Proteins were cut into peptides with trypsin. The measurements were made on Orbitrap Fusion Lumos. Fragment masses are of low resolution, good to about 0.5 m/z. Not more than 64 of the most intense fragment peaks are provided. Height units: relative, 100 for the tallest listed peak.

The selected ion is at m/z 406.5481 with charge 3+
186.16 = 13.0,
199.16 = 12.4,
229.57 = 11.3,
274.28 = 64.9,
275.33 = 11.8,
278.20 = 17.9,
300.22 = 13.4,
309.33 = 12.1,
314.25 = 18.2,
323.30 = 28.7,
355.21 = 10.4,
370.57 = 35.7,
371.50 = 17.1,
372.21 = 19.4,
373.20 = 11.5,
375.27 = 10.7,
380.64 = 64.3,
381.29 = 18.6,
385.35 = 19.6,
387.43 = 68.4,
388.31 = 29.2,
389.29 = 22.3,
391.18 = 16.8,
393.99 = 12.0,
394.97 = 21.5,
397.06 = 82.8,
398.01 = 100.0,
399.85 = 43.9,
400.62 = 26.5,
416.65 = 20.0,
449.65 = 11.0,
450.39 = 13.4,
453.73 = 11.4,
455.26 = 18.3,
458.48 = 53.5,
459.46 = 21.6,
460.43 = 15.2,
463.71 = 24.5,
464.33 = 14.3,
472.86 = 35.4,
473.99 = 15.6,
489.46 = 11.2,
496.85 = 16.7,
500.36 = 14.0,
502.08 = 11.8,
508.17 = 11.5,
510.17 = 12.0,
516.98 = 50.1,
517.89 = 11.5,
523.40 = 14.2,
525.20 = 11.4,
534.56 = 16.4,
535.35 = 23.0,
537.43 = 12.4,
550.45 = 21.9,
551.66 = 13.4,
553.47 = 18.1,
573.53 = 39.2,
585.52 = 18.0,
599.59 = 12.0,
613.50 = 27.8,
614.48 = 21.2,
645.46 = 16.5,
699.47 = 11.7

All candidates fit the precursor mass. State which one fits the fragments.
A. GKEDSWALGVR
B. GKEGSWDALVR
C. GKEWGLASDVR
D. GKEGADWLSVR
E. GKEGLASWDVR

The answer is GKEGSWDALVR, option B. How many b and y ions match? 6 for A, 14 for B, 6 for C, 7 for D and 7 for E.

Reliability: high
Labelled peaks:
186.16,b2
274.28,y2
323.30,b6 2+
380.64,y6 2+ or b7 2+
387.43,y3
458.48,y4
472.86,b9 2+
516.98,y9 2+
573.53,y5
645.46,b6